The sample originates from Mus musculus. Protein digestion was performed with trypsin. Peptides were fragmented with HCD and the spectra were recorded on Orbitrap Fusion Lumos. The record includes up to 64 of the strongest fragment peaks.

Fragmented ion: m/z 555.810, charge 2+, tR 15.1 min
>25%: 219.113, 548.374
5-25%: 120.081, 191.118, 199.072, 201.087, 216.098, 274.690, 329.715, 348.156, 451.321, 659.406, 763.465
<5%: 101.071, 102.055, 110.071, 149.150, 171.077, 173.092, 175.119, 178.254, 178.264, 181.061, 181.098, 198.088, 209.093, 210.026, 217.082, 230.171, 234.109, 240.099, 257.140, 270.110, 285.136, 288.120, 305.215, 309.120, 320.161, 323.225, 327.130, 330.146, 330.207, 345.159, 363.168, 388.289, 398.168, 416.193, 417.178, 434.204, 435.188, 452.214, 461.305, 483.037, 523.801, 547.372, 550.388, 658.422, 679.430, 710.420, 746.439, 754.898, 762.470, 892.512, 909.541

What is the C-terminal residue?
The residue is lysine (K).

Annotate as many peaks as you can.
- 451.321: y1
- 548.374: y2
- 763.465: y4
- 892.512: y5
- 219.113: b2
- 348.156: b3
- 435.188: b4
- 658.422: y3-H2O
- 659.406: y3-NH3
- 746.439: y4-NH3
- 330.146: b3-H2O
- 417.178: b4-H2O
- 191.118: a2
- 320.161: a3
- 173.092: internal AE-CO
- 198.088: internal SQ-H2O
- 199.072: internal ES-H2O
- 201.087: internal AE
- 216.098: internal SQ
- 217.082: internal ES
- 270.110: internal AES-H2O
- 288.120: internal AES
- 101.071: immonium Q
- 102.055: immonium E
- 120.081: immonium F
- 305.215: tag ion

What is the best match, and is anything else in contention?
FAESQPK(+304.21)
Assignment confidence: highly likely

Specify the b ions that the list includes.
b2, b3 and b4.

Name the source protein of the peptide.
Elongation factor 1-gamma (Eef1g, Q9D8N0), residues 221 to 227.

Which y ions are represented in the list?
y1, y2, y4 and y5.

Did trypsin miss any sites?
No missed sites.